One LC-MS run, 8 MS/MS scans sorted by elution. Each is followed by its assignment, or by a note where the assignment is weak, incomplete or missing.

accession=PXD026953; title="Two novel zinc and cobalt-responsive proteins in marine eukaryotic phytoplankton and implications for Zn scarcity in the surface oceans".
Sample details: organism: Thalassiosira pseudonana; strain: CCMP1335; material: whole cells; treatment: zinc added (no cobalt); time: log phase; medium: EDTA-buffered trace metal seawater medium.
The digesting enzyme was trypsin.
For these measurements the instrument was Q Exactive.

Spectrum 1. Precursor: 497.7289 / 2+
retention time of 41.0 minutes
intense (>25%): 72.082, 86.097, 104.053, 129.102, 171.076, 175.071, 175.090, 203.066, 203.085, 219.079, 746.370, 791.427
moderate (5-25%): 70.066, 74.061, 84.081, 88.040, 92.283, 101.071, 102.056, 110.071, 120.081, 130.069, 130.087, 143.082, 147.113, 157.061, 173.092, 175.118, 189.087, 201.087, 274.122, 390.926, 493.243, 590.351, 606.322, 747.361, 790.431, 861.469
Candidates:
#1 SDADINTMK	medium
Observed mass: 993.443 Da
Assignments: 104.053 immonium M, 86.097 immonium L/I, 129.102 y1-18, 203.066 b2, 175.071 a2, 84.081 immonium K-17, 493.243 y4, 147.113 y1, 88.040 immonium D, 606.322 y5, 130.087 y1-17, 74.061 immonium T

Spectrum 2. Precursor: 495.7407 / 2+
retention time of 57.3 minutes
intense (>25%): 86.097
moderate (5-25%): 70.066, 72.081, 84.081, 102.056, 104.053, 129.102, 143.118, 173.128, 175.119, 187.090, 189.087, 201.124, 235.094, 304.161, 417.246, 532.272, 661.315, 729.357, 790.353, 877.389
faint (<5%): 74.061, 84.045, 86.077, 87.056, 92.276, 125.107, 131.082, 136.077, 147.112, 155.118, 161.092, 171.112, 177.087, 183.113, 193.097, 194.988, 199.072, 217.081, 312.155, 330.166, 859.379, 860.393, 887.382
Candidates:
#1 LSEEDIER	high
Molecular formula: C40H67N11O18 | Observed mass: 989.467 Da
Assignments: 86.097 immonium L/I, 877.389 y7, 790.353 y6, 173.128 a2, 201.124 b2, 661.315 y5, 102.056 immonium E, 175.119 y1, 532.272 y4, 417.246 y3, 304.161 y2, 189.087 internal SE-28, 183.113 b2-18, 312.155 b3-18, 217.081 internal SE, 84.045 immonium E-18, 199.072 internal SE-18, 859.379 y7-18, 330.166 b3

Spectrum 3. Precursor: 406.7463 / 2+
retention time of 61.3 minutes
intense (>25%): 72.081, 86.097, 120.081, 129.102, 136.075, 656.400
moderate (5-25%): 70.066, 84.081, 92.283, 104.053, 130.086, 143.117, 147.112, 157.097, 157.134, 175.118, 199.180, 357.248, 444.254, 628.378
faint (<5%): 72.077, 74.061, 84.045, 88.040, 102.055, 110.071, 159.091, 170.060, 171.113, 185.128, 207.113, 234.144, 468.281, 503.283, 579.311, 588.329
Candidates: no confident match
Observed mass: 811.478 Da

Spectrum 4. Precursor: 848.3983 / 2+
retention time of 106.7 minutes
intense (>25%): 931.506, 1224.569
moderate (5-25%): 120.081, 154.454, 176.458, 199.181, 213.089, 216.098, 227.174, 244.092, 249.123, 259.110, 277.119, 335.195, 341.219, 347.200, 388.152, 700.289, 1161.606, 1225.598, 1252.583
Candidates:
#1 EFEETEPSIIDASTK	fairly high
Molecular formula: C73H114N16O30 | Observed mass: 1694.782 Da
Assignments: 931.506 y9, 249.123 a2, 199.181 internal II-28, 388.152 b3-18, 1161.606 y11, 120.081 immonium F, 335.195 y3, 277.119 b2, 259.110 b2-18, 227.174 internal II

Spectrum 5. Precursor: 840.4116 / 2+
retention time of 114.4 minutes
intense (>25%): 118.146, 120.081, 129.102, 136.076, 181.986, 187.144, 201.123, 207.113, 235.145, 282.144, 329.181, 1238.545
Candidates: no peptide assigned
Observed mass: 1678.809 Da

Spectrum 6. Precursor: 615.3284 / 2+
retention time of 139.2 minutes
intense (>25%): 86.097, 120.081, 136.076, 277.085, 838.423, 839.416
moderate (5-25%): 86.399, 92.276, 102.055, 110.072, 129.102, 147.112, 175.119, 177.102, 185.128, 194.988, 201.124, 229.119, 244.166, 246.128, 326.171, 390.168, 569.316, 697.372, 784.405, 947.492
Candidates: unassigned
Observed mass: 1228.642 Da

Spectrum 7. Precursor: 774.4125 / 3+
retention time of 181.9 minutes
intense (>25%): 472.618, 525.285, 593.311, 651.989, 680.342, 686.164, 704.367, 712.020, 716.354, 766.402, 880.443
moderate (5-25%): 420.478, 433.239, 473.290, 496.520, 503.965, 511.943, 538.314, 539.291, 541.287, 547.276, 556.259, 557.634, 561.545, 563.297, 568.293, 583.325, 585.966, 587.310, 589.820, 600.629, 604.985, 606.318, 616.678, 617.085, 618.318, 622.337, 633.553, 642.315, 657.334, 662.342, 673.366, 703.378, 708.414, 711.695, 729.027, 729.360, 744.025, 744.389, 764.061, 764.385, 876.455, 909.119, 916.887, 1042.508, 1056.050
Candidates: not identified
Observed mass: 2320.216 Da

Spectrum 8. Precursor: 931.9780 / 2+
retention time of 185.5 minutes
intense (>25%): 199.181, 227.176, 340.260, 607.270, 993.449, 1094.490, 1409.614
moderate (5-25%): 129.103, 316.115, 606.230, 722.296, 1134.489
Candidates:
#1 ILLLDEATSALDSESER as its M+1 isotope	fairly high
Molecular formula: C78H132N20O32 | Observed mass: 1861.941 Da (M+1 peak)
Assignments: 227.176 b2, 1094.490 y10, 340.260 b3, 1409.614 y13, 993.449 y9, 199.181 a2, 607.270 y5, 722.296 y6, 316.115 internal DEA